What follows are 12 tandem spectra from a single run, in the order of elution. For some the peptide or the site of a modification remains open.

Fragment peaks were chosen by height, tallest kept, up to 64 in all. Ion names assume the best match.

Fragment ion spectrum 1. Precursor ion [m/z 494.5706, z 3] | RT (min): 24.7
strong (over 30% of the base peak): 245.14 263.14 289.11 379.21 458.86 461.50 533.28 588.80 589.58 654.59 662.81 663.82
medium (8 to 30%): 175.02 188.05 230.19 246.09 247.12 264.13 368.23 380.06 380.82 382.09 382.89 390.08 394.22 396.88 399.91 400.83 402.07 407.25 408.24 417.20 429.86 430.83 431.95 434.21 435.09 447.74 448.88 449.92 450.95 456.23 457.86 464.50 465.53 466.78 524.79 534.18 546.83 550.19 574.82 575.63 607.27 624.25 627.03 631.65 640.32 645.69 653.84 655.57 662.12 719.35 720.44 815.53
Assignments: 175.02 = y1 | 289.11 = y2-NH3 | 417.20 = y3-NH3 | 434.21 = y3 | 524.79 = b7++ | 533.28 = y4 | 534.18 = y4 iso1 | 546.83 = y9++ | 550.19 = b2 | 588.80 = b8++ | 607.27 = b3 | 654.59 = b9++ | 719.35 = y6 | 720.44 = y6 iso1
Best candidate: [TMT6plex]-C[Carbamidomethyl]C[Carbamidomethyl]GRGEVQMR (almost certain, 99%)
Modified residues: a TMT 6/10/11-plex tag on the N-terminus, carbamidomethylation on C1 and carbamidomethylation on C2
Stretches of unproven order: G5-E6

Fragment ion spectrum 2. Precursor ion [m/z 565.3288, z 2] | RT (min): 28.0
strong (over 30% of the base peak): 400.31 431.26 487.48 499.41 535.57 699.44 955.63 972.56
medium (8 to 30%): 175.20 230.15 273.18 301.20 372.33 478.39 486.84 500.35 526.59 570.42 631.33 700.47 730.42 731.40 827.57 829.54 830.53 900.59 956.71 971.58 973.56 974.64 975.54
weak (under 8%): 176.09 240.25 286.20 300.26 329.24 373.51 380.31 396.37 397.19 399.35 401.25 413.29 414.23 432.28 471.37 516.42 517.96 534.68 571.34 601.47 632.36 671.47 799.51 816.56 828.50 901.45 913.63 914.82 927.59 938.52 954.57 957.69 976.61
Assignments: 175.20 = y1 | 273.18 = a1 | 286.20 = y2-NH3 | 301.20 = b1 | 372.33 = a2 | 400.31 = b2 | 401.25 = b2 iso1 | 413.29 = y3-H2O | 431.26 = y3 | 432.28 = y3 iso1 | 471.37 = a3 | 499.41 = b3 | 500.35 = b3 iso1 | 570.42 = b4 | 571.34 = b4 iso1 | 631.33 = y5 | 632.36 = y5 iso1 | 671.47 = a5 | 699.44 = b5 | 700.47 = b5 iso1 | 730.42 = y6 | 731.40 = y6 iso1 | 799.51 = a6 | 827.57 = b6 | 828.50 = b6 iso1 | 829.54 = y7 | 830.53 = y7 iso1 | 927.59 = a7 | 938.52 = b7-NH3 | 955.63 = b7 | 956.71 = b7 iso1
Best candidate: [TMT6plex]-AVVAEQQR (highly likely, 95%)
Modified residues: a TMT 6/10/11-plex tag on the N-terminus
Stretches of unproven order: none

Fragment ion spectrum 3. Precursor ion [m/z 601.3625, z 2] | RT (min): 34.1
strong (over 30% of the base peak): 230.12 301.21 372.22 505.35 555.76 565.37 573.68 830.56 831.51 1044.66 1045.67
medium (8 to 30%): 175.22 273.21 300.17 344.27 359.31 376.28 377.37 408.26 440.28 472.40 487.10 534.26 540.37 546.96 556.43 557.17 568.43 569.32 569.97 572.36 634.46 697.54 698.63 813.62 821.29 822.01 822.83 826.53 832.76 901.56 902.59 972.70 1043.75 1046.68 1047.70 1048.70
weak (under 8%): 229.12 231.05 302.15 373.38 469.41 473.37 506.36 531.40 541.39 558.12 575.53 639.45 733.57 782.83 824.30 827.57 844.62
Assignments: 273.21 = a1 | 301.21 = b1 | 344.27 = a2 | 359.31 = y1-NH3 | 372.22 = b2 | 373.38 = b2 iso1 | 376.28 = y1 | 377.37 = y1 iso1 | 469.41 = b3 | 505.35 = y2 | 506.36 = y2 iso1 | 540.37 = a4 | 568.43 = b4 | 634.46 = y3 | 697.54 = b5 | 698.63 = b5 iso1 | 733.57 = y4 | 826.53 = b6 | 827.57 = b6 iso1 | 830.56 = y5 | 831.51 = y5 iso1 | 901.56 = y6 | 902.59 = y6 iso1
Best candidate: [TMT6plex]-AAPVEEK[TMT6plex] (highly likely, 90%)
Modified residues: a TMT 6/10/11-plex tag on the N-terminus and a TMT 6/10/11-plex tag on K7
Stretches of unproven order: none

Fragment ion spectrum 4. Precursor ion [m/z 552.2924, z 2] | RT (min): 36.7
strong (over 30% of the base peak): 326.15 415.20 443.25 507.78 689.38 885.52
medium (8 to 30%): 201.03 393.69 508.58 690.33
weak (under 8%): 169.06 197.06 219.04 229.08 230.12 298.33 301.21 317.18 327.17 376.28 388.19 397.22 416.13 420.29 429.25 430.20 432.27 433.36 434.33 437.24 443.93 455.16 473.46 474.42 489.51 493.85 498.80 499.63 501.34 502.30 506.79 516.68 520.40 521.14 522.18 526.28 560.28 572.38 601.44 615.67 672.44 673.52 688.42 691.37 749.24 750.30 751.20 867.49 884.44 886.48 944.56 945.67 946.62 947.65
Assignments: 201.03 = y2-H2O | 219.04 = y2 | 397.22 = y4-H2O | 415.20 = y4 | 416.13 = y4 iso1 | 560.28 = b3 | 689.38 = b4 | 690.33 = b4 iso1 | 867.49 = b6-H2O | 885.52 = b6 | 886.48 = b6 iso1
Best candidate: [TMT6plex]-TTQEPVEA (about even, 55%)

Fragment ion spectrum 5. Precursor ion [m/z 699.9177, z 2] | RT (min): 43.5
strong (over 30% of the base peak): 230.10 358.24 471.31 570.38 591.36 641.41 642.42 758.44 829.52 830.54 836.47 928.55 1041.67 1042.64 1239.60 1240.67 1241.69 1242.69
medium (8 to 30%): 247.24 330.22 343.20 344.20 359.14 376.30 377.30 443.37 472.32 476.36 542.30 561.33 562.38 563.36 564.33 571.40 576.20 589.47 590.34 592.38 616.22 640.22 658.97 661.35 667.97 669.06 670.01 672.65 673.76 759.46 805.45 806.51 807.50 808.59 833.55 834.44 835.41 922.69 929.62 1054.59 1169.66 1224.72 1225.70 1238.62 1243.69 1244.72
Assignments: 330.22 = a1 | 358.24 = b1 | 359.14 = b1 iso1 | 443.37 = a2 | 471.31 = b2 | 472.32 = b2 iso1 | 542.30 = y5-H2O or a3 | 570.38 = b3 | 571.40 = b3 iso1 | 641.41 = b4 | 642.42 = b4 iso1 | 661.35 = y6 | 758.44 = y7 | 759.46 = y7 iso1 | 829.52 = y8 | 830.54 = y8 iso1 | 928.55 = y9 | 929.62 = y9 iso1 | 1041.67 = y10 | 1042.64 = y10 iso1 | 1054.59 = b8 | 1224.72 = b10 | 1225.70 = b10 iso1
Best candidate: [TMT6plex]-QLVAPTQSGLR (highly likely, 95%)
Modified residues: a TMT 6/10/11-plex tag on the N-terminus
Stretches of unproven order: T6-S8, G9-L10

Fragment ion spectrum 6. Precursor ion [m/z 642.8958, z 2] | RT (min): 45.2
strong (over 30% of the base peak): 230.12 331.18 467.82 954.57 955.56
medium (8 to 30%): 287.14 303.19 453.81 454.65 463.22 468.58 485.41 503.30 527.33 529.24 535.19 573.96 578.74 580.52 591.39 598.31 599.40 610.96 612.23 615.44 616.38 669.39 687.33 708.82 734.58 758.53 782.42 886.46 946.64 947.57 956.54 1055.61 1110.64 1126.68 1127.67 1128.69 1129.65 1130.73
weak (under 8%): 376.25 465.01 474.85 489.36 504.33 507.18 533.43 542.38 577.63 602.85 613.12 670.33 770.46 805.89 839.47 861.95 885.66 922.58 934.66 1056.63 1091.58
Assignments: 303.19 = a1 | 331.18 = b1 | 503.30 = y5 | 527.33 = b3 | 598.31 = b4 | 616.38 = y6 | 669.39 = b5 | 687.33 = y7 | 758.53 = y8 | 782.42 = b6 | 922.58 = b8-H2O | 954.57 = y10 | 955.56 = y10 iso1 | 1110.64 = b10
Best candidate: [TMT6plex]-TPVAAIGTVAR (highly likely, 95%)
Modified residues: a TMT 6/10/11-plex tag on the N-terminus
Stretches of unproven order: P2-V3, G7-A10

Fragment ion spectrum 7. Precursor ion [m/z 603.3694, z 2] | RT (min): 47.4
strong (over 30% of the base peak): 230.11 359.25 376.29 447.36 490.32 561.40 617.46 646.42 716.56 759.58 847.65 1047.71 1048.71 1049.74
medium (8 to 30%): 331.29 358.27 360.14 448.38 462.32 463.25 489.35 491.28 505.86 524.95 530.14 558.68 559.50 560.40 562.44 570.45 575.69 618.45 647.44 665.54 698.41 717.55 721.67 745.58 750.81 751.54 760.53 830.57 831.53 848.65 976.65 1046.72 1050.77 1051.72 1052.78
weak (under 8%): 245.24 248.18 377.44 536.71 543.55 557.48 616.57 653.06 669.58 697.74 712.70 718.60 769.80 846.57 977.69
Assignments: 331.29 = a1 | 359.25 = b1 | 360.14 = b1 iso1 | 376.29 = y1 | 377.44 = y1 iso1 | 447.36 = y2 | 448.38 = y2 iso1 | 462.32 = a2 | 490.32 = b2 | 491.28 = b2 iso1 | 543.55 = y3-NH3 | 560.40 = y3 | 561.40 = a3 | 617.46 = y4 | 618.45 = y4 iso1 | 646.42 = b4 | 647.44 = b4 iso1 | 716.56 = y5 | 717.55 = y5 iso1 | 759.58 = b5 | 760.53 = b5 iso1 | 830.57 = b6 | 831.53 = b6 iso1 | 847.65 = y6 | 848.65 = y6 iso1
Best candidate: [TMT6plex]-EMVGLAK[TMT6plex] (highly likely, 90%)
Modified residues: a TMT 6/10/11-plex tag on the N-terminus and a TMT 6/10/11-plex tag on K7
Stretches of unproven order: none

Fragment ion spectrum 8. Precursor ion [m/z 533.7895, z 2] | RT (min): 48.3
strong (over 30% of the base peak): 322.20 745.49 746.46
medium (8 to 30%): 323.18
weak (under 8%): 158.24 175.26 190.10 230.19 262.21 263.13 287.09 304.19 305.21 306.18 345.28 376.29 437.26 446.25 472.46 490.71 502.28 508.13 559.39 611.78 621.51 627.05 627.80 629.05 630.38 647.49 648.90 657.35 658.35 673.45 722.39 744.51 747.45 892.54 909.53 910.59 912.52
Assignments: 175.26 = y1 | 304.19 = y2-H2O | 305.21 = y2-NH3 | 322.20 = y2 | 345.28 = b1 | 559.39 = b3 | 630.38 = b4 | 745.49 = b5 | 746.46 = b5 iso1 | 892.54 = b6
Best candidate: [TMT6plex]-DTLADFR (highly likely, 95%)
Modified residues: a TMT 6/10/11-plex tag on the N-terminus
Stretches of unproven order: T2-L3

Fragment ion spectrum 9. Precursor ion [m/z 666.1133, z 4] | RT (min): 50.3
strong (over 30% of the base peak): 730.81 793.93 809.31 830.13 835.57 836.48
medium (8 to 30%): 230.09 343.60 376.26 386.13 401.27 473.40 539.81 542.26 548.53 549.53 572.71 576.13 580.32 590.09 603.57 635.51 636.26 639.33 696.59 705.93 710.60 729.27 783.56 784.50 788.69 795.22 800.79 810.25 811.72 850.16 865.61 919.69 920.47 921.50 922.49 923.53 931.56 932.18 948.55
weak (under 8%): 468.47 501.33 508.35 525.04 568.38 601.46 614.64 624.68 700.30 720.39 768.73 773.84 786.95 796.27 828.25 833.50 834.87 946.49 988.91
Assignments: 376.26 = y1 | 473.40 = b2 | 548.53 = y3 | 549.53 = y3 iso1 | 603.57 = b8++ | 636.26 = y9++ | 696.59 = b10++ | 729.27 = y11++ | 730.81 = y17+++ | 773.84 = y18+++ | 783.56 = b5-NH3 | 793.93 = y12++ | 809.31 = b12++ | 850.16 = y13++ | 865.61 = b13++ | 931.56 = y14++ | 946.49 = b6-NH3 | 988.91 = y15++
Best candidate: [TMT6plex]-NEGRNYIEEGPQILRDTAK[TMT6plex] (highly likely, 95%)
Modified residues: a TMT 6/10/11-plex tag on the N-terminus and a TMT 6/10/11-plex tag on K19
Stretches of unproven order: G3-R4, E9-G10, P11-Q12, L14-D16, T17-A18

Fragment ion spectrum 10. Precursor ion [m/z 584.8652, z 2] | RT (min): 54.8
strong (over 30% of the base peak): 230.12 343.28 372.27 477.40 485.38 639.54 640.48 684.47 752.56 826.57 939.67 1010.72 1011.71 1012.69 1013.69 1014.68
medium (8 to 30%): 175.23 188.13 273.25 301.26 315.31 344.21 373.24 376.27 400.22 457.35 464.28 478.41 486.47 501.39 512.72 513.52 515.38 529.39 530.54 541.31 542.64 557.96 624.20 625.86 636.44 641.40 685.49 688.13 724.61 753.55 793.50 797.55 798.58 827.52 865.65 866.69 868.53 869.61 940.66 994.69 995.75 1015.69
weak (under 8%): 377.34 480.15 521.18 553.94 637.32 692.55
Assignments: 175.23 = y1 | 273.25 = a1 | 301.26 = b1 | 372.27 = b2 | 373.24 = b2 iso1 | 457.35 = a3 | 485.38 = b3 | 486.47 = b3 iso1 | 639.54 = b5 | 684.47 = y6 | 685.49 = y6 iso1 | 752.56 = b6 | 753.55 = b6 iso1 | 797.55 = y7 | 798.58 = y7 iso1 | 865.65 = b7 | 866.69 = b7 iso1 | 868.53 = y8 | 869.61 = y8 iso1 | 994.69 = b8 | 995.75 = b8 iso1
Best candidate: [TMT6plex]-AALPGLLER (highly likely, 90%)
Modified residues: a TMT 6/10/11-plex tag on the N-terminus
Stretches of unproven order: P4-G5

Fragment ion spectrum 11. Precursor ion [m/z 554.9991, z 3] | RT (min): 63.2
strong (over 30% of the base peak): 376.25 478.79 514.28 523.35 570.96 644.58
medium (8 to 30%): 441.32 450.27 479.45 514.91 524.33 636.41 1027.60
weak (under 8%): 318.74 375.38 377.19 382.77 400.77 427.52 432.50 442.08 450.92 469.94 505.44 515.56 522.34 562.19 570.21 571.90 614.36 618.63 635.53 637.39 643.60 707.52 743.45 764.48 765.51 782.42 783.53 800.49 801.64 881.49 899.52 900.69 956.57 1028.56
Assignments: none
Best candidate: unassigned

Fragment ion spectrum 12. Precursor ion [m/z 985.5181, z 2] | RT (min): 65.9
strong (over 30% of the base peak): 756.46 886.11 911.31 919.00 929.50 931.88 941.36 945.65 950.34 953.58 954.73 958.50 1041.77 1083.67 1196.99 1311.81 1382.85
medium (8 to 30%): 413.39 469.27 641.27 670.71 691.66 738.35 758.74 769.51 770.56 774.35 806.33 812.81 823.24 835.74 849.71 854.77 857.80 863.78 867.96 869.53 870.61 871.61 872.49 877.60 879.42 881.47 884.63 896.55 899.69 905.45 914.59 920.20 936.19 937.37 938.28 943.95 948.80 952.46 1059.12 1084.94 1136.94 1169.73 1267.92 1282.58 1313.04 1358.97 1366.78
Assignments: none
Best candidate: no confident match

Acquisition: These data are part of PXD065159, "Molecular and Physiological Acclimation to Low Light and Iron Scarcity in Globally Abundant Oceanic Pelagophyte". Species: Pelagomonas calceolata. Sample conditions: strain: CCMP1756; material: cells; medium: Aquil synthetic seawater; mixed conditions: iron replete, deplete and resupply at high and low light, day and night, plus pooled reference; fraction: 3. Protein digestion was performed with trypsin. The instrument in this experiment was LTQ Orbitrap Velos; ions were fragmented by CID. Fragment tolerance: 0.5 m/z.